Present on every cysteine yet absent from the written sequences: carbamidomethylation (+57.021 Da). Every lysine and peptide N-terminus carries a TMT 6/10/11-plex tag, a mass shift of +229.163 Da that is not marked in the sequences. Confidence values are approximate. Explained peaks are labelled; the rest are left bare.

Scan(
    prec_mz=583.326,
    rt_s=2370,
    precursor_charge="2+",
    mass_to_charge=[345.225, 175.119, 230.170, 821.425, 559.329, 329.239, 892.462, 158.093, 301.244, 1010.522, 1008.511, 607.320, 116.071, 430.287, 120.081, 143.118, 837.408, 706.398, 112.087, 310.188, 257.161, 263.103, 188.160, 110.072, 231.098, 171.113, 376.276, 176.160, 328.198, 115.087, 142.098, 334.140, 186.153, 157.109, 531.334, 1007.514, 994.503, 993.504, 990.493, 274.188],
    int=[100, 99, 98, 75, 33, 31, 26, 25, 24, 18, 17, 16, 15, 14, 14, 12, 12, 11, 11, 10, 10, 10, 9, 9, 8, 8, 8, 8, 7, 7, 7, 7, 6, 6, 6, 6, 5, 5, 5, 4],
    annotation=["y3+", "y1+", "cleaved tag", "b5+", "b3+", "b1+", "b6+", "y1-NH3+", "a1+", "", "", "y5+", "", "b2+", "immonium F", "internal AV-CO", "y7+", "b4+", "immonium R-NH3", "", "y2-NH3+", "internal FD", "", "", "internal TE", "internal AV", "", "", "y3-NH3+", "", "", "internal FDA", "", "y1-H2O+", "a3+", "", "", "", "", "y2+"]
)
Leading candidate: VTEFDAVR (firm)
Modifications: only the fixed ones
Elemental formula: C49[13C]4H85N12[15N]O16
Theoretical neutral mass: 1164.6342 Da
Intensity explained: 83%
Protein match: Vacuolar protein sorting-associated protein 45 (Vps45, P97390)
Residues: 379-386
Residues whose order the peaks leave open: none

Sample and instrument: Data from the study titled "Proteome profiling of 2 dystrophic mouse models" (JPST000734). The sample was obtained from Mus musculus. Experimental condition: strain: C57BL/6 background; material: tibialis anterior muscle; health: mixed: healthy and Duchenne muscular dystrophy models; time: 16 weeks of age; multiplexed genotypes: wild type, mdx, mdx52 (3 mice each); fraction: IEF fraction 39. Digestion protease: trypsin. Instrument used: Q Exactive. Fragmentation used: HCD.